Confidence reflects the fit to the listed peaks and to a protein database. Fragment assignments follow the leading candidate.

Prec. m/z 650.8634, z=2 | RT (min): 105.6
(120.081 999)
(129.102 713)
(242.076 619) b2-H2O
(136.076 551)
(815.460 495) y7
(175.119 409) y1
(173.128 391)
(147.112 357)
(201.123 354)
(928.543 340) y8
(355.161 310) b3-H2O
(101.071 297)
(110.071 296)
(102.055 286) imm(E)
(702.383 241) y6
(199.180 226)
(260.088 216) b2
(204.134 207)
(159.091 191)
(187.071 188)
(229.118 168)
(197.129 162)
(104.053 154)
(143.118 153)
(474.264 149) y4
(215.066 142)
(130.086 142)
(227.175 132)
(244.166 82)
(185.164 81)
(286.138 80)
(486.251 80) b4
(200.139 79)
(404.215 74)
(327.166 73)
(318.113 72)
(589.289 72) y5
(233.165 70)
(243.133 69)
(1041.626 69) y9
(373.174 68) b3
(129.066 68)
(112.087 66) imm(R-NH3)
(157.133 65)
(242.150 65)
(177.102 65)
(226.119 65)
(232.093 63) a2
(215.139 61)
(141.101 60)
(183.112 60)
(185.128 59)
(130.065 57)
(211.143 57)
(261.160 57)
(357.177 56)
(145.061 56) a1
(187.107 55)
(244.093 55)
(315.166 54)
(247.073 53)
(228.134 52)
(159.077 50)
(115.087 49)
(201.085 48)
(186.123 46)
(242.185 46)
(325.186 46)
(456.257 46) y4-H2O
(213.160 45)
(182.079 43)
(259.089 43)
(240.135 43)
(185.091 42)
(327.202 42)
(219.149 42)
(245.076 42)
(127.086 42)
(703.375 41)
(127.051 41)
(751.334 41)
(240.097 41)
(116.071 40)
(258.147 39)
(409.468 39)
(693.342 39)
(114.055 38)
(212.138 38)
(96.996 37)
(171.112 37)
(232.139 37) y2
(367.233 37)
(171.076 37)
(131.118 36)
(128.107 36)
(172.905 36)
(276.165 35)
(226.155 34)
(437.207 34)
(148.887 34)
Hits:
- [Carbamidomethyl]-DSLIIIDELGR 35%

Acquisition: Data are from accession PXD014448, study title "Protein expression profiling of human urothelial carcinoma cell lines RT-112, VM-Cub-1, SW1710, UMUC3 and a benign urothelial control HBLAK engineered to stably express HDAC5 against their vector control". organism=Homo sapiens. The digest was prepared with trypsin. The peptide ions were fragmented by HCD; the mass spectrometer was Q Exactive.